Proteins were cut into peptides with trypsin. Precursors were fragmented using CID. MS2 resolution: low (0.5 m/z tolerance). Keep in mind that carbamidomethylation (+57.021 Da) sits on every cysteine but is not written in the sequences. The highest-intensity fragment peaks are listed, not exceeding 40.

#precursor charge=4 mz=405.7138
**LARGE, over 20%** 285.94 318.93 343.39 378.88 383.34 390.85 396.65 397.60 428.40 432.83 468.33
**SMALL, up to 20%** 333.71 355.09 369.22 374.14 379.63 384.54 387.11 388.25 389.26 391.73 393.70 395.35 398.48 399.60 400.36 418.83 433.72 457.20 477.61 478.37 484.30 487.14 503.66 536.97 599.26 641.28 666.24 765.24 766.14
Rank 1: MHGGGPEVVAGKPLDR
Reliability: very likely
Formula: C69H114N22O21S
Cleavages seen: 4 of 15
Peak identities: 428.40 is y8++ | 378.88 is y7++ | 383.34 is b8++ or b4 | 343.39 is y6++ | 285.94 is y8+++ | 468.33 is b10++ | 432.83 is b9++ | 333.71 is b7++ | 666.24 is b7 | 765.24 is b8 | 766.14 is b8 13C